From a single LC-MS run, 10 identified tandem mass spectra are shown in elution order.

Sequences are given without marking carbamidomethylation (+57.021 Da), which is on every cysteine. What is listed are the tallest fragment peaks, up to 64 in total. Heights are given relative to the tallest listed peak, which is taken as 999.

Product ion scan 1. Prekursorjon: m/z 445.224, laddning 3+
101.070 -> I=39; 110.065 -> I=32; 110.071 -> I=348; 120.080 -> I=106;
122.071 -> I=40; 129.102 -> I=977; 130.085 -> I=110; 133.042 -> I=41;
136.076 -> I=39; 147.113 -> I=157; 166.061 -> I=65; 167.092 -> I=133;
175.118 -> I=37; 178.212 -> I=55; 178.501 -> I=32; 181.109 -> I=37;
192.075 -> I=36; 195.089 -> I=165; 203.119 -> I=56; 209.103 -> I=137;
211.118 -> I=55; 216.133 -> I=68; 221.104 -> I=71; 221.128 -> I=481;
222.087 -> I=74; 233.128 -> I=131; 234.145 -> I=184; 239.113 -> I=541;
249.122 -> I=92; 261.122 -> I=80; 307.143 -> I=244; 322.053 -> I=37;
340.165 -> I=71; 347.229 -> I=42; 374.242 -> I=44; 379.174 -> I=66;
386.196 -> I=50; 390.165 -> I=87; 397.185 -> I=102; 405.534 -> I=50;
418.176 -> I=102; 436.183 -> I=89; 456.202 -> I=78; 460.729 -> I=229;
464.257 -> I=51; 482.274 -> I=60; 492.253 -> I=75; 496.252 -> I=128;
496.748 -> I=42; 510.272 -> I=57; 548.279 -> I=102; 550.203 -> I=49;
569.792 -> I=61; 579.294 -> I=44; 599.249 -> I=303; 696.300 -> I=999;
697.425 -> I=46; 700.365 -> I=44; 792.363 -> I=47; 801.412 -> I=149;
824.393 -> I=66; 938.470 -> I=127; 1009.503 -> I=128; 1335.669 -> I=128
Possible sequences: {"THTGIKPYECK": "very high, 99%"}
Calculated mass: 1332.6496 Da; Explained intensity: 63%
Assignments: y1 +K = 147.11 | y2 +C = 307.14 | y3 +E = 436.18 | y4 +Y = 599.25 | y5 +P = 696.30 | y6 +K = 824.39 | y9^2 +TGI = 548.28 | b2 +TH = 239.11 | b3 +T = 340.17 | b4 +G = 397.19 | b5 +I = 510.27 | y1-H2O = 129.10 | y1-NH3 = 130.09 | y3-H2O = 418.18 | y7-NH3^2 = 460.73 | b2-H2O = 221.10 | b4-H2O = 379.17 | b5-H2O = 492.25 | b9-H2O = 1009.50 | a2 = 211.12 | a5 = 482.27 | internal PY-CO = 233.13 | internal PY = 261.12 | internal PYE = 390.17 | immonium H = 110.07 | immonium C(cam) = 133.04 | immonium Y = 136.08

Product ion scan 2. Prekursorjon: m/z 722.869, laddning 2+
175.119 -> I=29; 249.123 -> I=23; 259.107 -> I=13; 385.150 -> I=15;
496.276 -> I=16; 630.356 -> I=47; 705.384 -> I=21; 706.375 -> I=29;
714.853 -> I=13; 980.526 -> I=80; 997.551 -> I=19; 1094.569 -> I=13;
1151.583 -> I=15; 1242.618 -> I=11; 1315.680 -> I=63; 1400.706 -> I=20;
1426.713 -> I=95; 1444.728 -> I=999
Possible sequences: {"EFGNPNRPVASTR": "high, 90%"}
Calculated mass: 1443.7219 Da; Explained intensity: 86%
Assignments: y1 +R = 175.12 | y6 = 630.36 | y9 +PNR = 997.55 | y12 +FGN = 1315.68 | y9-NH3 = 980.53 | y10-NH3 = 1094.57 | y11-NH3 = 1151.58 | b2-H2O = 259.11 | a2 = 249.12 | precursor = 1444.73

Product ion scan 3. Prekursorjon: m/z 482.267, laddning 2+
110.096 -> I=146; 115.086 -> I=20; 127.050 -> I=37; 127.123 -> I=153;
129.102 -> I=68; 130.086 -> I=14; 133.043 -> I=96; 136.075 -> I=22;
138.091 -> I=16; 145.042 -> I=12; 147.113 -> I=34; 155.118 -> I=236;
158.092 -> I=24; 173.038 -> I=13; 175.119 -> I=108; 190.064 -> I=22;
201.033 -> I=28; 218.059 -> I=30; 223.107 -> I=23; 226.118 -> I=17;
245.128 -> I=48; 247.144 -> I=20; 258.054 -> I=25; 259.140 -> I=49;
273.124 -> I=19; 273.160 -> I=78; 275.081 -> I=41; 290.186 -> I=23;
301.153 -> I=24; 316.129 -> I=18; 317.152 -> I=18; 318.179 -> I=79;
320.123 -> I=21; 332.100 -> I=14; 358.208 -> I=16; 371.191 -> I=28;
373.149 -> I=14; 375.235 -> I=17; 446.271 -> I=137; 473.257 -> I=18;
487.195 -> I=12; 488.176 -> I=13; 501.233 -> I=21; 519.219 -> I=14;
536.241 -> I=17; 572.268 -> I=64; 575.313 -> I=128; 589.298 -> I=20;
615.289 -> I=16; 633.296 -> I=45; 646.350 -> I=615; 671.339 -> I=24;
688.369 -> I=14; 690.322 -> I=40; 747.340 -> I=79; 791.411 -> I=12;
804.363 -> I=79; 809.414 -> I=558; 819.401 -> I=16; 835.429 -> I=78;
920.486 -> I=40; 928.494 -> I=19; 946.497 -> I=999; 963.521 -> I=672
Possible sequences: {"KYPEALSR": "high, 90%"}
Calculated mass: 962.5185 Da; Explained intensity: 24%
Assignments: y1 +R = 175.12 | y3 +LS = 375.24 | y4 +A = 446.27 | y5 +E = 575.31 | y7 +YP = 835.43 | b5 = 589.30 | y1-NH3 = 158.09 | y3-NH3 = 358.21 | b4-NH3 = 501.23 | b5-NH3 = 572.27 | precursor-H2O^2 = 473.26 | precursor = 963.52 | immonium Y = 136.08

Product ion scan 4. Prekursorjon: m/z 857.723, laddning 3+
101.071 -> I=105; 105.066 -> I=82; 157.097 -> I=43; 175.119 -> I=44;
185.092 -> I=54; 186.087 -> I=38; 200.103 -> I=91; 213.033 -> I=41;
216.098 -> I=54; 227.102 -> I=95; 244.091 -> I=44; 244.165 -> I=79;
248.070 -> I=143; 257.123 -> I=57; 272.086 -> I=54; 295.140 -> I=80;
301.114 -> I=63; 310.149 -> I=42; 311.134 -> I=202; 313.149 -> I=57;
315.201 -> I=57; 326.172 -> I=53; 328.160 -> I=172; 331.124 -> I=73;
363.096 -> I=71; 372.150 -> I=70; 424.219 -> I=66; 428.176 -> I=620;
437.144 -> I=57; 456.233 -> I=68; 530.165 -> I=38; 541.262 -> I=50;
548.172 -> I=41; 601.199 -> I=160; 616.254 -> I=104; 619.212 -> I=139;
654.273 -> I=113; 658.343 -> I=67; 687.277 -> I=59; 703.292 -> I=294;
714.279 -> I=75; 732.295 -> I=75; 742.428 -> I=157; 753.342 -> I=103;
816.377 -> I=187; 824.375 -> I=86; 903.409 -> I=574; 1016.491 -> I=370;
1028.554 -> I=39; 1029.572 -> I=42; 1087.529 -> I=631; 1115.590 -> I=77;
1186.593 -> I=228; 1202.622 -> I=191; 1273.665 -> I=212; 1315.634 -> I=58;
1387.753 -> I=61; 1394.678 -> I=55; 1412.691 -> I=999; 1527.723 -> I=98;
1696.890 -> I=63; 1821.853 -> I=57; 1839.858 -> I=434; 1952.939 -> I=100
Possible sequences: {"SCDGQALPSQDPEVALSLSCGHSR": "very high, 99%"}
Calculated mass: 2570.1489 Da; Explained intensity: 77%
Assignments: y1 +R = 175.12 | y4 +GHS = 456.23 | y5 +C = 616.25 | y6 +S = 703.29 | y7 +L = 816.38 | y8 +S = 903.41 | y9 +L = 1016.49 | y10 +A = 1087.53 | y11 +V = 1186.59 | y12 +E = 1315.63 | y13 +P = 1412.69 | y14 +D = 1527.72 | y17 +PSQ = 1839.86 | y18 +L = 1952.94 | b2 +SC = 248.07 | b3 +D = 363.10 | b5 +GQ = 548.17 | b6 +A = 619.21 | b7 +L = 732.30 | y13-H2O = 1394.68 | y17-H2O = 1821.85 | b5-H2O = 530.17 | b6-H2O = 601.20 | b7-H2O = 714.28 | internal PS-CO = 157.10 | internal PS = 185.09 | internal GQ = 186.09 | internal QA = 200.10 | internal SQ = 216.10 | internal PE = 227.10 | internal QD = 244.09 | internal GQA = 257.12 | internal PSQ-H2O = 295.14 | internal DGQ = 301.11 | internal PSQ = 313.15 | internal PEV = 326.17 | internal SQD = 331.12 | internal DGQA = 372.15 | internal PSQD = 428.18 | internal PSQDPE = 654.27 | immonium Q = 101.07

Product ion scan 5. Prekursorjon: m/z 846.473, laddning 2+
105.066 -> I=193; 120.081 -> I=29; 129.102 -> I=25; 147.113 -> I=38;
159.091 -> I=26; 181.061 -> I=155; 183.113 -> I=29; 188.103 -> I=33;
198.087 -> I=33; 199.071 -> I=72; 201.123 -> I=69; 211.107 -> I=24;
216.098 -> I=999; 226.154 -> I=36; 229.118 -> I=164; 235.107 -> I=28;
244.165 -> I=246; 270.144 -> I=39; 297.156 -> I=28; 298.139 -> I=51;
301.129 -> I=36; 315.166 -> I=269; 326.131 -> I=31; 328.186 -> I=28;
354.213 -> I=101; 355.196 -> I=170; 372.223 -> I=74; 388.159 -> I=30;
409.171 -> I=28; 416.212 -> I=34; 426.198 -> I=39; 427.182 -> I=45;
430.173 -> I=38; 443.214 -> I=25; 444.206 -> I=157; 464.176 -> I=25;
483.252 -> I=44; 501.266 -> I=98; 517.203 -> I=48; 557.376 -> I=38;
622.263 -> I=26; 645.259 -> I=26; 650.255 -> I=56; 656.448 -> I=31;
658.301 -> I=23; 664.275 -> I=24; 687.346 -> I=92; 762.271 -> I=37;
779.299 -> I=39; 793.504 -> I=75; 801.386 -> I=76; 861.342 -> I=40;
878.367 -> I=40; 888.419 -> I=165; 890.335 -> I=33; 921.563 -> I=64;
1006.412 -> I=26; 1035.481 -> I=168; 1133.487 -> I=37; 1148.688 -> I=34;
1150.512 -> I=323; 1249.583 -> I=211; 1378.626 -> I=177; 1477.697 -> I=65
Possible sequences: {"AAICQNLQHVLAVVR": "high, 90%"}
Calculated mass: 1690.9301 Da; Explained intensity: 5%
Assignments: y5 = 557.38 | y6 +V = 656.45 | y7 +H = 793.50 | y8 +Q = 921.56 | y10 +NL = 1148.69 | b6 = 658.30

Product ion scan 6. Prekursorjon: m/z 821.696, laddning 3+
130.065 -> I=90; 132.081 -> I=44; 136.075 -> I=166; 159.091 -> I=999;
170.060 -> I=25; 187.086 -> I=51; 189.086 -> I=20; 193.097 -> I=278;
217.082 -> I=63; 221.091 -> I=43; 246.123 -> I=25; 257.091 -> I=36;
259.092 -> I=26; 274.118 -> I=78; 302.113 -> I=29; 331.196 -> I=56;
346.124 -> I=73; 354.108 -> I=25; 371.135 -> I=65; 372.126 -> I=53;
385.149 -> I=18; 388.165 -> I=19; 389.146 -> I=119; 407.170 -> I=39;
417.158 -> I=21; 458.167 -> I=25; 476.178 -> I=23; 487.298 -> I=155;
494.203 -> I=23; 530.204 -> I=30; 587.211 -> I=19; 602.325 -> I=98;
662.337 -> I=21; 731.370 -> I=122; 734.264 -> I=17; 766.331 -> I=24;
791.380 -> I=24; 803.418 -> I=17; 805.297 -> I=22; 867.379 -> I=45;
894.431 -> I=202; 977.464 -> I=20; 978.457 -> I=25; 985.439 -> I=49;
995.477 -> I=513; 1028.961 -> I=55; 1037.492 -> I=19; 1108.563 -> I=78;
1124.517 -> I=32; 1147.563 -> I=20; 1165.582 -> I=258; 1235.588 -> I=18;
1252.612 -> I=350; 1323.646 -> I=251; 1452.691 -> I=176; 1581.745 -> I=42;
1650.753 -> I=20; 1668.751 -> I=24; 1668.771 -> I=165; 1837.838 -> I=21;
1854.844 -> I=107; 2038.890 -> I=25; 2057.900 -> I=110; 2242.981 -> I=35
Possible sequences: {"GYWSDWSEEASGITYEDRPSK": "very high, 99%"}
Calculated mass: 2462.0662 Da; Explained intensity: 87%
Assignments: y3 +PSK = 331.20 | y4 +R = 487.30 | y5 +D = 602.33 | y6 +E = 731.37 | y7 +Y = 894.43 | y8 +T = 995.48 | y9 +I = 1108.56 | y10 +G = 1165.58 | y11 +S = 1252.61 | y12 +A = 1323.65 | y12^2 = 662.34 | y13 +E = 1452.69 | y14 +E = 1581.75 | y14^2 = 791.38 | y15 +S = 1668.77 | y16 +W = 1854.84 | y17^2 +D = 985.44 | y18^2 +S = 1028.96 | y19 +W = 2242.98 | b2 +GY = 221.09 | b3 +W = 407.17 | b4 +S = 494.20 | y8-H2O = 977.46 | y8-NH3 = 978.46 | y10-H2O = 1147.56 | y11-NH3 = 1235.59 | y15-H2O = 1650.75 | y16-NH3 = 1837.84 | y18-H2O = 2038.89 | a2 = 193.10 | internal SE-CO = 189.09 | internal SE = 217.08 | internal WS-CO = 246.12 | internal EE = 259.09 | internal WS = 274.12 | internal DW = 302.11 | internal SEE = 346.12 | internal WSD-H2O = 371.14 | internal WSD = 389.15 | internal SEEA = 417.16 | internal SDWS = 476.18 | immonium Y = 136.08 | immonium W = 159.09

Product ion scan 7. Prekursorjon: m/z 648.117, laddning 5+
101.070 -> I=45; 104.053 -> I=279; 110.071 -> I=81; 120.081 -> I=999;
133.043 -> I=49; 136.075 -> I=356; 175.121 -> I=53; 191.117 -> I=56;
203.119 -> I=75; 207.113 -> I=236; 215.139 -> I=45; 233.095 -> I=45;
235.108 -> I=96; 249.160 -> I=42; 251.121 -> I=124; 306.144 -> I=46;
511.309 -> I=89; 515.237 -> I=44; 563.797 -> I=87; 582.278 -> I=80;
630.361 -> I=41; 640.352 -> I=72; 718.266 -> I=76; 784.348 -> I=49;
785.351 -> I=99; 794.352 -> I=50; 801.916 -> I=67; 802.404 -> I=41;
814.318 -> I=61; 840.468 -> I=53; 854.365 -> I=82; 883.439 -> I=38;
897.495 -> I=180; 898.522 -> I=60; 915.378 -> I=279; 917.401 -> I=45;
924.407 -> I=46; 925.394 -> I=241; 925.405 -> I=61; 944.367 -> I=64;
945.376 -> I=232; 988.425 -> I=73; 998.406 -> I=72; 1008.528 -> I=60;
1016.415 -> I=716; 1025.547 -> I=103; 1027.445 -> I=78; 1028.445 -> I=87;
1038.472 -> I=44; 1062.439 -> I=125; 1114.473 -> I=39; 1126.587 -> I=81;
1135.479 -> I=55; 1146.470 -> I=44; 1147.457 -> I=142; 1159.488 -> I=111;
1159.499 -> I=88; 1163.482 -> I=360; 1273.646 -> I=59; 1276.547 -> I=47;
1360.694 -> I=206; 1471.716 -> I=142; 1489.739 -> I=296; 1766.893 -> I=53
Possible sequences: {"AYAANSHQGQMLAQYIESFTQGSIEAHKR": "very high, 99%"}
Calculated mass: 3235.5469 Da; Explained intensity: 49%
Assignments: y1 +R = 175.12 | y4 +AHK = 511.31 | y5 +E = 640.35 | y7 +SI = 840.47 | y8 +G = 897.50 | y9 +Q = 1025.55 | y10 +T = 1126.59 | y10^2 = 563.80 | y11 +F = 1273.65 | y12 +S = 1360.69 | y13 +E = 1489.74 | y14^2 +I = 801.92 | y15^2 +Y = 883.44 | b2 +AY = 235.11 | b3 +A = 306.14 | b10 = 1028.45 | b11 +M = 1159.50 | y9-NH3 = 1008.53 | y13-H2O = 1471.72 | a2 = 207.11 | immonium Q = 101.07 | immonium M = 104.05 | immonium H = 110.07 | immonium F = 120.08 | immonium Y = 136.08

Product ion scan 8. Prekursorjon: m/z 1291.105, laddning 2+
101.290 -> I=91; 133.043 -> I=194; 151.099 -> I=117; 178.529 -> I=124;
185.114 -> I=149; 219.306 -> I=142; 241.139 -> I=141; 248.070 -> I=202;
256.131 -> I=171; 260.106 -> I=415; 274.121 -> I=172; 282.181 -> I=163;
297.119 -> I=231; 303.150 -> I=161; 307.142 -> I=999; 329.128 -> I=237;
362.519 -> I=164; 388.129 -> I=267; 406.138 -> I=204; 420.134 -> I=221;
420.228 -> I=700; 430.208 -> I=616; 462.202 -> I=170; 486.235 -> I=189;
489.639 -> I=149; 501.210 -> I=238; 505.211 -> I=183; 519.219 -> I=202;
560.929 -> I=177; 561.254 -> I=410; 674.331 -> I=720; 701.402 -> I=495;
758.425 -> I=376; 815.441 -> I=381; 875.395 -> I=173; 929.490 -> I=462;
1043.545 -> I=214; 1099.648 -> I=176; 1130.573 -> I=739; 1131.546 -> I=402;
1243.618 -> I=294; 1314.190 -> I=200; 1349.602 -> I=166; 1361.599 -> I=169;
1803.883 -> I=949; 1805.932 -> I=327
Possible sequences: {"GTSCVCLPGFQMISNNGGPAIICK": "high, 90%"}
Calculated mass: 2580.1957 Da; Explained intensity: 66%
Assignments: y2 +CK = 307.14 | y3 +I = 420.23 | y6 +PAI = 701.40 | y7 +G = 758.43 | y8 +G = 815.44 | y9 +N = 929.49 | y10 +N = 1043.55 | y11 +S = 1130.57 | y17 = 1803.88 | b4 = 406.14 | b5 +V = 505.21 | b4-H2O = 388.13 | internal SC = 248.07 | internal CV = 260.11 | internal CL = 274.12 | internal PAI = 282.18 | internal CVC = 420.13 | internal PGFQ = 430.21 | internal PGFQM = 561.25 | internal PGFQMI = 674.33 | immonium C(cam) = 133.04

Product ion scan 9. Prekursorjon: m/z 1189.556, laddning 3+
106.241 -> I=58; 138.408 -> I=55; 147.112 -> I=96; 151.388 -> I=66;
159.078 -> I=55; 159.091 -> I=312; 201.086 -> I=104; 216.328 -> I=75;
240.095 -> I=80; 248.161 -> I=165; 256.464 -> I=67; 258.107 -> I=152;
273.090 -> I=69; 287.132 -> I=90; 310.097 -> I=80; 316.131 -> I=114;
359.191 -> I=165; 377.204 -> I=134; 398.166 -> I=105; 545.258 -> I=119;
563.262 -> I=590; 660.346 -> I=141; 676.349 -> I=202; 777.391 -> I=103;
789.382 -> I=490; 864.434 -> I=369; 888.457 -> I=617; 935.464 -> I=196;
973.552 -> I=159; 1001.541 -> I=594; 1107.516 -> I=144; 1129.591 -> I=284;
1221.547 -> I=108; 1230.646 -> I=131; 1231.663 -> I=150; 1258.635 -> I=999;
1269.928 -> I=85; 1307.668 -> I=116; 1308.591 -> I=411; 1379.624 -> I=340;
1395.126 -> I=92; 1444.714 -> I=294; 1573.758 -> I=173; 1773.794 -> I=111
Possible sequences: {"RFNLEEVLQEWEAEQGTQASNGDASTLGEETK": "very high, 99%"}
Calculated mass: 3565.6445 Da; Explained intensity: 85%
Assignments: y1 +K = 147.11 | y2 +T = 248.16 | y3 +E = 377.20 | y5 +GE = 563.26 | y6 +L = 676.35 | y7 +T = 777.39 | y8 +S = 864.43 | y9 +A = 935.46 | y11 +GD = 1107.52 | y12 +N = 1221.55 | y13 +S = 1308.59 | y14 +A = 1379.62 | b5 = 660.35 | b6 +E = 789.38 | b7 +V = 888.46 | b8 +L = 1001.54 | b9 +Q = 1129.59 | b10 +E = 1258.64 | b11 +W = 1444.71 | b12 +E = 1573.76 | y3-H2O = 359.19 | y5-H2O = 545.26 | a10 = 1230.65 | internal EA = 201.09 | internal QE-H2O = 240.10 | internal QE = 258.11 | internal QGT = 287.13 | internal EW = 316.13 | immonium W = 159.09

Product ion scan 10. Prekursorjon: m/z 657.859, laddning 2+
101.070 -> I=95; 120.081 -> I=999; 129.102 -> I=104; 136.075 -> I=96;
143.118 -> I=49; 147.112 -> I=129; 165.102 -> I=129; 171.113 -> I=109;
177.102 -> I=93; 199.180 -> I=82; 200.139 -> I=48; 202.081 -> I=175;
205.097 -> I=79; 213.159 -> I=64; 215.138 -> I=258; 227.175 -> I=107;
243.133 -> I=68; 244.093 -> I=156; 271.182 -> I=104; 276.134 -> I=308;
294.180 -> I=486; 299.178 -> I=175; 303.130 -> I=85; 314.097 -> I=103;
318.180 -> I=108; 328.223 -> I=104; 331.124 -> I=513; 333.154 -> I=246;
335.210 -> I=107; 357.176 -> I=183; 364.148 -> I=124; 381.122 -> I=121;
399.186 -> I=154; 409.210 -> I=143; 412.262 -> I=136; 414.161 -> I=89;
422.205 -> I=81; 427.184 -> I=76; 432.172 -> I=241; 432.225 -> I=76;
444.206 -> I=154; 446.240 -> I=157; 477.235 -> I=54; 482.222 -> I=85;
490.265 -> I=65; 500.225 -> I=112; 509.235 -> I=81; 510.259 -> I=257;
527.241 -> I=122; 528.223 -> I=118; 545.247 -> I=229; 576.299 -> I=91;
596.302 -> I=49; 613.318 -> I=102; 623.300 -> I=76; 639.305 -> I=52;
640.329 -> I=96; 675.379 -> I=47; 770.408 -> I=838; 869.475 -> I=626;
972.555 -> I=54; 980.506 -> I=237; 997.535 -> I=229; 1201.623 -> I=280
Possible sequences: {"LGFQVIFTDFK": "very high, 99%"}
Calculated mass: 1313.7020 Da; Explained intensity: 55%
Assignments: y1 +K = 147.11 | y2 +F = 294.18 | y3 +D = 409.21 | y4 +T = 510.26 | y6 +IF = 770.41 | y7 +V = 869.48 | y8 +Q = 997.54 | y10 +GF = 1201.62 | b2 +LG = 171.11 | b3 +F = 318.18 | b4 +Q = 446.24 | y1-H2O = 129.10 | y8-NH3 = 980.51 | y8-H2O^2 = 490.27 | a2 = 143.12 | internal GF-CO = 177.10 | internal GF = 205.10 | internal VI = 213.16 | internal FQ = 276.13 | internal GFQ = 333.15 | internal FTD = 364.15 | internal GFQV = 432.23 | internal IFTD = 477.24 | immonium Q = 101.07 | immonium F = 120.08

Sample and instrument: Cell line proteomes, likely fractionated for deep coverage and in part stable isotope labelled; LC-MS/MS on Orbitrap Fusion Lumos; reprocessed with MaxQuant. The protein sample was treated with trypsin for digestion. The mass spectrometer was Orbitrap Fusion Lumos.